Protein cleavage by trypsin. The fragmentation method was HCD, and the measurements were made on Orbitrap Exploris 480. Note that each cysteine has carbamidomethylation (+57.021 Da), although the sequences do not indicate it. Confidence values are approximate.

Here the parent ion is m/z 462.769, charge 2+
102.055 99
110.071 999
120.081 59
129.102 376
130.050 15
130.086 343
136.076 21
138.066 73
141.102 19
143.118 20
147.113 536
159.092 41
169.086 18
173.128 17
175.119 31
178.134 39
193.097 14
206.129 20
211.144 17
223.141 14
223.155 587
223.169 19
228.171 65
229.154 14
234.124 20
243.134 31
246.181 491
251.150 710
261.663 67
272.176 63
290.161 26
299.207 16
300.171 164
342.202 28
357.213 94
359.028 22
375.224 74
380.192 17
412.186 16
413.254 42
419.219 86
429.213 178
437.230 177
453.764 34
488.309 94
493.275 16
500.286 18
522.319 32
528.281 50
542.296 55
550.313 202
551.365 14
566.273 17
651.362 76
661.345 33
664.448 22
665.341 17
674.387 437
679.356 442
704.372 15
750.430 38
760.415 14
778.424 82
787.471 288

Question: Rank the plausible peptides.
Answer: HLWLEVK
How sure: 99%

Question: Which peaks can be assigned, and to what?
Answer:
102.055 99 immonium E
110.071 999 immonium H
120.081 59 ?
129.102 376 y1-H2O
130.050 15 ?
130.086 343 y1-NH3
136.076 21 ?
138.066 73 ?
141.102 19 ?
143.118 20 ?
147.113 536 y1
159.092 41 immonium W
169.086 18 ?
173.128 17 ?
175.119 31 ?
178.134 39 ?
193.097 14 ?
206.129 20 ?
211.144 17 ?
223.141 14 ?
223.155 587 a2
223.169 19 ?
228.171 65 y2-H2O
229.154 14 y2-NH3
234.124 20 ?
243.134 31 internal LE
246.181 491 y2
251.150 710 b2
261.663 67 ?
272.176 63 internal LW-CO
290.161 26 ?
299.207 16 ?
300.171 164 internal LW
342.202 28 internal LEV
357.213 94 y3-H2O
359.028 22 ?
375.224 74 y3
380.192 17 ?
412.186 16 ?
413.254 42 internal LWL
419.219 86 b3-H2O
429.213 178 internal WLE
437.230 177 b3
453.764 34 parent-H2O++
488.309 94 y4
493.275 16 ?
500.286 18 ?
522.319 32 a4
528.281 50 internal WLEV
542.296 55 internal LWLE
550.313 202 b4
551.365 14 ?
566.273 17 ?
651.362 76 a5
661.345 33 b5-H2O
664.448 22 ?
665.341 17 ?
674.387 437 y5
679.356 442 b5
704.372 15 ?
750.430 38 a6
760.415 14 b6-H2O
778.424 82 b6
787.471 288 y6

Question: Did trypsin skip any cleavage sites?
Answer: No missed sites.

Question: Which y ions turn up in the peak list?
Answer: y1, y2, y3, y4, y5 and y6.

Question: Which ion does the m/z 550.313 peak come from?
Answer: The ion b4 accounts for m/z 550.313: the first 4 residues (HLWL), charge 1+.